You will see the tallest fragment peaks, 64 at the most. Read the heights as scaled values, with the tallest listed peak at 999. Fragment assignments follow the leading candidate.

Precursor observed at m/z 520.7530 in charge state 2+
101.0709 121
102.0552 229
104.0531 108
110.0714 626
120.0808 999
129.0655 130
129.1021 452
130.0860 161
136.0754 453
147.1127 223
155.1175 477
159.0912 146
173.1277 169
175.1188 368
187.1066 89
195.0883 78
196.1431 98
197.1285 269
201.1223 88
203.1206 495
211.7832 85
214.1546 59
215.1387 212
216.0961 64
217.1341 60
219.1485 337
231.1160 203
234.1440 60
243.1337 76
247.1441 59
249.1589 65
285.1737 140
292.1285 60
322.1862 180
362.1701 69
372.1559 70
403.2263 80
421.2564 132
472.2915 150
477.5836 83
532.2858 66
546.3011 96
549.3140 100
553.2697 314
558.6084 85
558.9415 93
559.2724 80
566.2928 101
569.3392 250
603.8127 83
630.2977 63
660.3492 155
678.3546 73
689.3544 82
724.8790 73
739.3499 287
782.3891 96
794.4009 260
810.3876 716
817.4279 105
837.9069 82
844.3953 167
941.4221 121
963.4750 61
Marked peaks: 175.1188 = y1 +R | 553.2697 = y4 +YQS | 739.3499 = y5 +W | 810.3876 = y6 +A | 941.4221 = y7 +M | 231.1160 = b2 +VM | 203.1206 = a2 | 101.0709 = immonium Q | 104.0531 = immonium M | 136.0754 = immonium Y | 159.0912 = immonium W
Assignment: VMAWYQSR
Reliability: 0.99
Formula: C47H69N13O12S; Bonds covered: 5 of 7; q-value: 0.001; Protein: Neuroblastoma amplified sequence (Nbas, E9Q411); Neutral mass: 1039.491 Da; Residues the ladder does not order: Y5-S7

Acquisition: Species listed for the study: Mus musculus and Rattus norvegicus. Experimental condition: material: brain membrane fraction; treatment: none (input membranes); method: Q Exactive HF-X, HCD top25. enzyme=trypsin. Fragmentation | HCD.